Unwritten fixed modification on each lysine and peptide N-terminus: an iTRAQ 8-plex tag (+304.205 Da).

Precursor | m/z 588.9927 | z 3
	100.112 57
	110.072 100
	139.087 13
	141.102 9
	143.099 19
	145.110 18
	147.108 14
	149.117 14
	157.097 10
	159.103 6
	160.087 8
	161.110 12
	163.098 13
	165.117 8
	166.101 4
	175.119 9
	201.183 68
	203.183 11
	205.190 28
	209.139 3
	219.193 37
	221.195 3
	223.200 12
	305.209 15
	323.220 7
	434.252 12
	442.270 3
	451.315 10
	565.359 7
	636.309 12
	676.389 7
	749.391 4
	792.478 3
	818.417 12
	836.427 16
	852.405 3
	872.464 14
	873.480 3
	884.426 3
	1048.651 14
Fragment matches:
* 451.315 = y1 +K
* 565.359 = y2 +N
* 792.478 = y4 +VQ
* 434.252 = b1 +E
* 636.309 = b3 +SD
* 749.391 = b4 +L
* 836.427 = b5 +S
* 676.389 = y3-NH3
* 818.417 = b5-H2O
* 110.072 = imm. H
* 305.209 = cleaved tag
Best match: ESDLSHVQNK (firm, 99%)
Precursor error: -3.7 ppm; Matched intensity: 32%; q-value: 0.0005; Residues whose order the peaks leave open: S2-D3, V7-Q8

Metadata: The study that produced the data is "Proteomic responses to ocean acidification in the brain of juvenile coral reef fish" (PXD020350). Sample origin: Acanthochromis polyacanthus. The sample: material: whole brain; time: juvenile, 5 weeks old; extract: protein, tryptic peptides, SCX fractionated; mixed channels: control and elevated CO2 (short-term, long-term, inter-generational) for sensitive and tolerant parental phenotypes. Proteins were subjected to digestion with trypsin. Instrument: Q Exactive HF.